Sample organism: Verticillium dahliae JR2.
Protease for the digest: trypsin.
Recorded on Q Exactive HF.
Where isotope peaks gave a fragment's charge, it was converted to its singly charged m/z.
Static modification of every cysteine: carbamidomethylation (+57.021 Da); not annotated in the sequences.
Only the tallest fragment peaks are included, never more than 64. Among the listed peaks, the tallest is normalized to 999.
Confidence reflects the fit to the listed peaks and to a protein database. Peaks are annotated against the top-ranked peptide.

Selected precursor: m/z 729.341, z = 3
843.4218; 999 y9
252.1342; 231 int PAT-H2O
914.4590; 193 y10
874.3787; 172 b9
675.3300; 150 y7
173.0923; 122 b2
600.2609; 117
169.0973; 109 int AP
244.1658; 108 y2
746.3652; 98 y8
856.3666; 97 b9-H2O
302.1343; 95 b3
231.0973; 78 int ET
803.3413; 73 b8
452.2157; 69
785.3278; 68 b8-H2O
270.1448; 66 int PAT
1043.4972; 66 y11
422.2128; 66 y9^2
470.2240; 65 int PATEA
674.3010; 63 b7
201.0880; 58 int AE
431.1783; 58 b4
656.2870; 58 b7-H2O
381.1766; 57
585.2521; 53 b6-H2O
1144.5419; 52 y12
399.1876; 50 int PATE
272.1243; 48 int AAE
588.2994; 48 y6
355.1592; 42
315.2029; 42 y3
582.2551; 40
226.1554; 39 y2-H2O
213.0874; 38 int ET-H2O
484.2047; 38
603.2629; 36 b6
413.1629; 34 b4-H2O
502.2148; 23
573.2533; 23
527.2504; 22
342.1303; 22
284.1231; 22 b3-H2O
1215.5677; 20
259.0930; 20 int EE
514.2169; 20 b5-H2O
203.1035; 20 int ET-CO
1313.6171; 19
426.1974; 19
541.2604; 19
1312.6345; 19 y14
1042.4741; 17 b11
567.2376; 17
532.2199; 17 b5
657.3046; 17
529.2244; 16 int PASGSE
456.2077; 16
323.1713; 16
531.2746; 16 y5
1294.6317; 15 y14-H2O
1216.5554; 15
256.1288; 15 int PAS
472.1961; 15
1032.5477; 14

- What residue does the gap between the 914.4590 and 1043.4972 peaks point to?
  The difference is 129.0382, which corresponds to glutamate (E), residue mass 129.0426.

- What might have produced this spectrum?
  TAEETAAEAPATEAPASGSEAPK
Est. probability: 0.99

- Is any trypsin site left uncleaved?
  Missed sites: 0.